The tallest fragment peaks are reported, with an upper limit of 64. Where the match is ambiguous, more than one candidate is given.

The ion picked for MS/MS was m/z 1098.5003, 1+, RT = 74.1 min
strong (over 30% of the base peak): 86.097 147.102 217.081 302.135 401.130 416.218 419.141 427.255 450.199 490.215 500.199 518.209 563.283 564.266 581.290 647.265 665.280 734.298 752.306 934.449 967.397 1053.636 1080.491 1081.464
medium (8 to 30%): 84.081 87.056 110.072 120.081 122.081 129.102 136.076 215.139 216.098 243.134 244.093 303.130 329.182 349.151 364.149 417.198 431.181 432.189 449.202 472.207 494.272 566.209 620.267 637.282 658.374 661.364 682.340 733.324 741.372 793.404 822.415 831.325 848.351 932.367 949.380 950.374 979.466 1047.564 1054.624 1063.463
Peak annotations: {"86.097": "immonium L/I", "87.056": "immonium N", "120.081": "immonium F", "215.139": "y2-H2O+", "216.098": "NT internal", "217.081": "b2+", "302.135": "SDV internal", "303.130": "SNT internal", "329.182": "y3-H2O+", "349.151": "FSN internal", "419.141": "b4+", "449.202": "SDVF internal", "450.199": "FSNT internal", "490.215": "a5+", "500.199": "b5-H2O+", "518.209": "b5+", "563.283": "y5-H2O+", "564.266": "y5-NH3+", "581.290": "y5+", "637.282": "a6+", "647.265": "b6-H2O+", "665.280": "b6+", "734.298": "b7-H2O+", "752.306": "b7+", "949.380": "b9-H2O+", "950.374": "b9-NH3+", "967.397": "b9+", "1080.491": "precursor-H2O+", "1081.464": "precursor-NH3+"}
Suggested sequence: SESDVFSNTL
Certainty: almost certain, 99%
Runners-up: none close
Elemental formula: C46H71N11O20
Matched intensity: 59%
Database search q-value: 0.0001
From protein: Centromere-associated protein E (CENPE, Q02224)
Location: 467-476

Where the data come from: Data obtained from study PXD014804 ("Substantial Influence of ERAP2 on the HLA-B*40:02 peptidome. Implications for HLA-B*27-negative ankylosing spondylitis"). Organism: Homo sapiens. Sample details: strain: HMy2.C1R transfected with HLA-B*40:02; material: B lymphoblastoid cells; extract: HLA class I-bound peptides (W6/32 immunoaffinity, acid elution). The peptides were not produced by a protease digestion step. MS instrument: Q Exactive | fragmentation: HCD.